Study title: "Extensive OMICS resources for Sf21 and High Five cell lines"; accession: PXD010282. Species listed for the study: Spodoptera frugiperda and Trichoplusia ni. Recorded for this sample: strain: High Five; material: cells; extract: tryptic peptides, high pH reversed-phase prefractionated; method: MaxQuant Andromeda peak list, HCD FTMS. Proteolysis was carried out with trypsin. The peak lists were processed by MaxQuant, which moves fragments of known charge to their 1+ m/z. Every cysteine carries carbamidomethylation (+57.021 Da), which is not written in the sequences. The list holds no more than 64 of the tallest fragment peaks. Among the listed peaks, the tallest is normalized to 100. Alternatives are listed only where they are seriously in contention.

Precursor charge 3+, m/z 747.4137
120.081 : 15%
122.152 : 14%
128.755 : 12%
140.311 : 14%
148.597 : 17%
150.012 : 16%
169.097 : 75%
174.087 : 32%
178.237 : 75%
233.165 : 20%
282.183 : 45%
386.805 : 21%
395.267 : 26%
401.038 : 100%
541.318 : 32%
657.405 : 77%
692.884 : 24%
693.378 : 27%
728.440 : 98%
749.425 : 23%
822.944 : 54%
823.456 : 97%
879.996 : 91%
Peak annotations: y5 at 657.41, y6 +A at 728.44, y12++ at 692.88, y13++ +I at 749.43, y14++ +F at 822.94, a2 at 174.09, internal PAI at 282.18, internal PAII at 395.27, immonium F at 120.08
Plausible peptides: {"NSPAIIFIDELDAIAPKREK": "very likely"}
Intensity explained: 39%
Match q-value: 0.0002
Neutral mass: 2239.219 Da
Residues the ladder does not order: N1-I6, D9-I14, P16-K20